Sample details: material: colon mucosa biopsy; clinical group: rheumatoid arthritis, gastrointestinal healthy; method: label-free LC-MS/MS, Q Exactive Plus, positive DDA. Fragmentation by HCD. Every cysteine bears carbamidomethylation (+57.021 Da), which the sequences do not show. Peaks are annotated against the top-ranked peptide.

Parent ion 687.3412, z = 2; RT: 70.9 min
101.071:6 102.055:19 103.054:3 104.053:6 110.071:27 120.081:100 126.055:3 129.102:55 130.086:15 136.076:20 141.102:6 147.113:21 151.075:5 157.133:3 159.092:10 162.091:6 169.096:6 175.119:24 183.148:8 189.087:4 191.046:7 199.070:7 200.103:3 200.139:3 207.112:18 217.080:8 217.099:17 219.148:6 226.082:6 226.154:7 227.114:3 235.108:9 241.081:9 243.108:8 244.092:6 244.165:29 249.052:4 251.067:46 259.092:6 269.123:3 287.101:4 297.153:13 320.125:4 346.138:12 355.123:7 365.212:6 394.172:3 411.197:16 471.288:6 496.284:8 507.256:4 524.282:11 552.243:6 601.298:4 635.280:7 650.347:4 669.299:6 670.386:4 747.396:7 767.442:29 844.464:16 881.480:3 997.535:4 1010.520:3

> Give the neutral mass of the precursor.
1372.668 Da, where the mass equals 2 times (m/z − 1.00728).

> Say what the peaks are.
101.071 is Q immonium, 102.055 is E immonium, 120.081 is F immonium, 129.102 is y1-H2O, 130.086 is y1-NH3, 147.113 is y1, 207.112 is a2, 217.099 is b2-H2O, 226.154 is y2-H2O, 235.108 is b2, 244.165 is y2, 297.153 is int PAQ, 346.138 is b3-H2O, 411.197 is int NPAQ, 471.288 is y4, 524.282 is int PAQNL, 670.386 is y6, 767.442 is y7, 881.480 is y8, 1010.520 is y9

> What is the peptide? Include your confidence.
{"FSEENPAQNLPK": 0.99}